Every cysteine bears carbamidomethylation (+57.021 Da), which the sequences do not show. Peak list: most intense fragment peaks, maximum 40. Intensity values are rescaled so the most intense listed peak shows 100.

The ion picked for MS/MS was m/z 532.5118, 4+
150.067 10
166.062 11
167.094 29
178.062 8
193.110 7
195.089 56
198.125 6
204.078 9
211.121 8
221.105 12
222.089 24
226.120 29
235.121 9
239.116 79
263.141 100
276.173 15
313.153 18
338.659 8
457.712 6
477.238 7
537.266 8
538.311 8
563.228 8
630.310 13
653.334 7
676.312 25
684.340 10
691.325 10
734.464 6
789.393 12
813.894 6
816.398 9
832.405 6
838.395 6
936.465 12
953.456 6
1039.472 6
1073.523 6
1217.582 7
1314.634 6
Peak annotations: {"y2 +PF": 263.141, "y4 +FK": 538.311, "y5 +D": 653.334, "y6 +Y": 816.398, "y7 +H": 953.456, "y7++": 477.238, "y13++": 832.405, "y15+++ +PQ": 630.310, "b2 +TH": 239.116, "b8++": 457.712, "b2-H2O": 221.105, "a2": 211.121, "internal PQ-CO": 198.125, "internal PQ": 226.120, "internal HP": 235.121, "internal FK": 276.173, "internal PQS": 313.153, "internal FHYD": 563.228, "internal PQSPHE": 676.312}
Suggested sequence: THPQSPHEIFHYDFKPF
Confidence: almost certain
PTMs: none; Chemical formula: C102H135N25O26; Theoretical neutral mass: 2126.0010 Da; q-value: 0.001; Source protein: Putative vitellogenin-1 (A0A4D5RFE2); Precursor neutral mass: 2126.018 Da

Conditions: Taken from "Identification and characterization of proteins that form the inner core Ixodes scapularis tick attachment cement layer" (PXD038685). Species listed for the study: Ixodes scapularis and Oryctolagus cuniculus. Experimental condition: extract: urea protein extract, trypsin digest. Enzymatic digestion was performed using trypsin. Source instrument: Q Exactive HF.